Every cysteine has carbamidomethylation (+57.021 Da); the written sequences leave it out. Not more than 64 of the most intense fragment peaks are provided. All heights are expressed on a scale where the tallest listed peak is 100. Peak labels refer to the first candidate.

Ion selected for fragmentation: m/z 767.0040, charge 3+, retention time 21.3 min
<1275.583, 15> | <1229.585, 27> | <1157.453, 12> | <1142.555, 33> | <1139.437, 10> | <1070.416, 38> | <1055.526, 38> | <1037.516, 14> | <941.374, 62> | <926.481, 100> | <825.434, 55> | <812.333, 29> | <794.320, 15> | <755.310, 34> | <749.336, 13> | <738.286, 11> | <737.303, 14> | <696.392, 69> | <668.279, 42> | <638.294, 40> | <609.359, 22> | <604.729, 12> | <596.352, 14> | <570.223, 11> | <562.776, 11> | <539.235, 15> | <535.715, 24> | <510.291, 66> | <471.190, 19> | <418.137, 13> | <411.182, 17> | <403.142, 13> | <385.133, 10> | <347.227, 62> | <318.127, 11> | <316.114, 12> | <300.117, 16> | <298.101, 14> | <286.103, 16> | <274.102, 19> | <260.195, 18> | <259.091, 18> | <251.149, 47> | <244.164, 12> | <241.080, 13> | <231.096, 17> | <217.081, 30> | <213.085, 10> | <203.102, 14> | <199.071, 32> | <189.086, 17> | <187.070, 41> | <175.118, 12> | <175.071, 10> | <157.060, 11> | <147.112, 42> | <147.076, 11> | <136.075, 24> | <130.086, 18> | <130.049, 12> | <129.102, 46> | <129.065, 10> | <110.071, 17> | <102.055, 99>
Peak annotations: imm(E) 102.06 | imm(H) 110.07 | y(1)-H2O 129.10 | y(1)-NH3 130.09 | imm(Y) 136.08 | int. SS-CO 147.08 | y(1) 147.11 | int. SS-H2O 157.06 | int. SS 175.07 | int. GE 187.07 | int. ES-CO 189.09 | int. ES-H2O 199.07 | int. ET-CO 203.10 | int. ET-H2O 213.09 | int. ES 217.08 | int. ET 231.10 | int. EE-H2O 241.08 | b(2) 251.15 | int. EE 259.09 | y(2) 260.20 | int. ESG 274.10 | int. GEE-H2O 298.10 | int. SET-H2O 300.12 | int. GEE 316.11 | int. SET 318.13 | y(3) 347.23 | int. ESGE 403.14 | b(3) 411.18 | int. CQE 418.14 | b(8)²⁺ 471.19 | y(4) 510.29 | b(9)²⁺ 535.72 | b(4) 539.24 | y(10)-H2O²⁺ 562.78 | b(10)-H2O²⁺ 570.22 | y(5) 609.36 | b(5) 668.28 | y(6) 696.39 | b(6)-H2O 737.30 | b(6)-NH3 738.29 | b(6) 755.31 | b(7)-H2O 794.32 | b(7) 812.33 | y(7) 825.43 | y(8) 926.48 | b(8) 941.37 | y(9)-H2O 1037.52 | y(9) 1055.53 | b(9) 1070.42 | b(10)-H2O 1139.44 | y(10) 1142.56 | b(10) 1157.45 | y(11) 1229.59
Leading candidate: LHCQESGEESSETESVYSLK (confidence 0.99)
Order not shown by the fragments: L1-H2

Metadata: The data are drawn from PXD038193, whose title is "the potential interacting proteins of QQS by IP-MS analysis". The biological material was derived from Arabidopsis thaliana. The sample: material: anthers; time: flower stage 12-15; genotype: wild type; extract: anti-FLAG immunoprecipitation. Cleaved with trypsin. Data were collected with HCD fragmentation on LTQ.